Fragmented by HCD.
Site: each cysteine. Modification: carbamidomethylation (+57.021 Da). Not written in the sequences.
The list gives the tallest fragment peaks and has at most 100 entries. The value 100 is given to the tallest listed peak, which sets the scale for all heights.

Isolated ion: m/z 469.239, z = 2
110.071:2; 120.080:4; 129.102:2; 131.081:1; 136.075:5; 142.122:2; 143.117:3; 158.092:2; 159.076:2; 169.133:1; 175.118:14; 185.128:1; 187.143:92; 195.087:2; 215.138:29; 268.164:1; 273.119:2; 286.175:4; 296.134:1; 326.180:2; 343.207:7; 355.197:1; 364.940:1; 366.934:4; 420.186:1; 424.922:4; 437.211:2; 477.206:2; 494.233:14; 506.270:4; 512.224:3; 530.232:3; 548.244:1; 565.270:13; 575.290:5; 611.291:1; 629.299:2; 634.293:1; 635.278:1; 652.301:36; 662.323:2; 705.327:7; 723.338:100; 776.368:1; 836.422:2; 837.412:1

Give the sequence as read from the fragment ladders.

The precursor at m/z 469.239, charge 2+, has a neutral mass of 936.463 Da.

y series, read from the C-terminus, starting from water plus a proton (19.018):
y1 175.118: +156.100 = R
y3 437.211: +262.093 = a gap that could be D + F, or M + M
y4 494.233: +57.022 = G
y5 565.270: +71.037 = A
y6 652.301: +87.031 = S
y7 723.338: +71.037 = A
y8 836.422: +113.084 = L/I
MH+ - last y ion: 101.05 = T

The b ions, taken from the N-terminus, build up from a proton (1.007):
b2 215.138: +214.131 = a gap that could be L/I + T
b3 286.175: +71.037 = A

Sequence with mass gaps: TLASAG{262.093}R. L = Leu or Ile.

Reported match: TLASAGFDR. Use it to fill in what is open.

FD accounts for the 262.093 gap (calc. 262.095).
The whole peptide comes to 936.466 Da, against 936.463 measured.

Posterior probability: 99%
What each peak is: 120.080: F immonium; 131.081: AS-CO internal; 158.092: y1-NH3; 159.076: AS internal; 175.118: y1; 185.128: LA internal; 187.143: a2; 215.138: b2; 268.164: b3-H2O; 273.119: y2-NH3; 286.175: b3; 355.197: b4-H2O; 420.186: y3-NH3; 437.211: y3; 477.206: y4-NH3; 494.233: y4; 548.244: y5-NH3; 565.270: y5; 634.293: y6-H2O; 635.278: y6-NH3; 652.301: y6; 705.327: y7-H2O; 723.338: y7; 836.422: y8